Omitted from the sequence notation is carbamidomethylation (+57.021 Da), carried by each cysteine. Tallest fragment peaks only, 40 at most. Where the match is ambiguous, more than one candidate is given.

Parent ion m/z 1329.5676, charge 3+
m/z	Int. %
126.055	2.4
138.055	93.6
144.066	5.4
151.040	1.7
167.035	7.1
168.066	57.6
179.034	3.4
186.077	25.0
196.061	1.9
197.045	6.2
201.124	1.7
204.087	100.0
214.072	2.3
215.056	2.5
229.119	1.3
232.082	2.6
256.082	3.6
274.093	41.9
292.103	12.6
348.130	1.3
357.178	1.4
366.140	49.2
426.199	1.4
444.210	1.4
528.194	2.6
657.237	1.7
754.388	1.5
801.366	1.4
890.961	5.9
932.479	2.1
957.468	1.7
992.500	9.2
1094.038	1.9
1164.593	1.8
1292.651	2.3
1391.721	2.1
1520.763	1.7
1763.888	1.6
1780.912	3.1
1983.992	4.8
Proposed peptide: DLQSLEDILHQVEN[Glycan:HexNAc4Hex5NeuAc2]K picked at isotope +1
Assignment confidence: 0.90
Competing matches: n/a
Modified residues: an N-glycan of composition HexNAc4Hex5NeuAc2 on N14; Chemical formula: C160H261N27O89; Monoisotopic mass: 3984.6727 Da; Species: Homo sapiens; Neutral mass: 3985.681 Da (M+1 peak); Residues the ladder does not order: D1-L2, L5-D7, N14-K15
Fragment matches: 754.388: y6; 229.119: b2; 357.178: b3; 444.210: b4; 801.366: b7; 1164.593: b10; 1292.651: b11; 1391.721: b12; 1520.763: b13; 426.199: b4-H2O; 201.124: a2; 138.055: ox HexNAc fragment; 144.066: ox HexNAc fragment; 168.066: ox HexNAc-2H2O; 186.077: ox HexNAc-H2O; 204.087: ox HexNAc; 274.093: ox NeuAc-H2O; 292.103: ox NeuAc; 366.140: ox HexHexNAc; 528.194: ox Hex2HexNAc; 657.237: ox HexHexNAcNeuAc; 890.961: Y0++; 992.500: Y1++; 1094.038: Y2++; 1780.912: Y0; 1983.992: Y1

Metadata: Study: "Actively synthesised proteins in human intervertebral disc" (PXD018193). Sample: Homo sapiens. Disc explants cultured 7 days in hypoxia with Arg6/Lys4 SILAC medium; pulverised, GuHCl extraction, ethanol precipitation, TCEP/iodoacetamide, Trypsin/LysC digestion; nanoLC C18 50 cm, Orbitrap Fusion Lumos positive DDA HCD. Recorded for this sample: material: nucleus pulposus; treatment: ex vivo explant culture with heavy arginine and lysine in hypoxia (1% oxygen); time: 7 days; medium: arginine- and lysine-free alpha-MEM with 10% dialysed FBS, Arg6 and Lys4. Protein cleavage by trypsin. Fragment spectra were generated by HCD and measured on Orbitrap Fusion Lumos.